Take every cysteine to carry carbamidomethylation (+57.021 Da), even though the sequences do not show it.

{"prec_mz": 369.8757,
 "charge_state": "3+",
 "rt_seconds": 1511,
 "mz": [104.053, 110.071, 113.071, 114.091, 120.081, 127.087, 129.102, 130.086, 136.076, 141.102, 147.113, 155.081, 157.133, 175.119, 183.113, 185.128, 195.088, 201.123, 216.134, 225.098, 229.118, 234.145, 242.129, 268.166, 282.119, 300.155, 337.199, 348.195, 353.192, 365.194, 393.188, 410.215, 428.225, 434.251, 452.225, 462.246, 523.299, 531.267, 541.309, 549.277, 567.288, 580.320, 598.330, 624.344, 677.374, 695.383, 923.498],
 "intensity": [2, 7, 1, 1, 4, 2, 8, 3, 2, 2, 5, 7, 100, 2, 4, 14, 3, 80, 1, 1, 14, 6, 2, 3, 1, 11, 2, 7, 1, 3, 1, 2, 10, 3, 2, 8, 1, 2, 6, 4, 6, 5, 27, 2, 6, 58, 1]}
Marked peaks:
110.071  imm H
127.087  internal PG-28
129.102  y1-18
130.086  y1-17
147.113  y1
155.081  internal PG
157.133  a2
185.128  b2
195.088  internal GH
201.123  internal ID-28
216.134  y2-18
225.098  internal HS
229.118  internal ID
234.145  y2
268.166  internal LPG
282.119  internal GHS
300.155  b3
348.195  y7(2+)
353.192  y3-18
365.194  internal GLGH
410.215  y4-18
428.225  y4
462.246  y9(2+)
523.299  y5-18
541.309  y5
549.277  internal PGLGHS
580.320  y6-18
598.330  y6
677.374  y7-18
695.383  y7
923.498  y9
Leading candidate: AIDLPGLGHSK (confident, 99%)
Molecular formula: C49H82N14O15
Monoisotopic mass: 1106.6084 Da
Mass error: -2.8 ppm
Intensity explained: 91%
Taxon: Homo sapiens
Precursor neutral mass: 1106.605 Da
Stretches of unproven order: A1-I2, G8-H9

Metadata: The sample was obtained from Homo sapiens. Recorded for this sample: clinical group: histologically normal; time: adult; material: monocytes; extract: basic reversed-phase peptide fractionation; method: basic reversed-phase fractionation, LTQ Orbitrap Velos; fraction: 21. Fragmentation method: HCD.